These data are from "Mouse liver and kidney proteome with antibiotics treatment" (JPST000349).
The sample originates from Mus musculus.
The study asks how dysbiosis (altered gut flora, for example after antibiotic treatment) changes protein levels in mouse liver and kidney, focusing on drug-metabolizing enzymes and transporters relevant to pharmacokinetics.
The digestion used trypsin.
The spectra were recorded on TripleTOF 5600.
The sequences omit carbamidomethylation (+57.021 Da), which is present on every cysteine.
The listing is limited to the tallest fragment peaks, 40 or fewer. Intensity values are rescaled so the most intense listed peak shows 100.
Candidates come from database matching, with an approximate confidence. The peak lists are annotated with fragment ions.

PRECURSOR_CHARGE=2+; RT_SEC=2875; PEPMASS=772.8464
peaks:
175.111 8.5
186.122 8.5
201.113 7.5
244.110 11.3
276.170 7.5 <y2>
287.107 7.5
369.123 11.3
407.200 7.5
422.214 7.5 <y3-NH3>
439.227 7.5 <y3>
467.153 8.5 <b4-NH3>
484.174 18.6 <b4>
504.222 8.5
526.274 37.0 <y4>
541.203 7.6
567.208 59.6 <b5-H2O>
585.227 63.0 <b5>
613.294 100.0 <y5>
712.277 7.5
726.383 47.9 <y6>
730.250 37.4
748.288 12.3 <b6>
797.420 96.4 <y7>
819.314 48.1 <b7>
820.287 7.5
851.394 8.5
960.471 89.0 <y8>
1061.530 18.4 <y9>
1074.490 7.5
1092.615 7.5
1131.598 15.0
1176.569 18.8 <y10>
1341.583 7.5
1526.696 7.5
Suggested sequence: (-17.03)-QEQDTYALSSYTR
Confidence in the match: secure
PTMs: cyclisation to pyroglutamate on the N-terminus
Molecular formula: C66H97N17O26
Precursor error: -0.5 ppm
Cleavages seen: 9 of 12
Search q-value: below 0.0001
Organism: Mus musculus
Order not fixed by the main ion series: Q1-Q3, T12-R13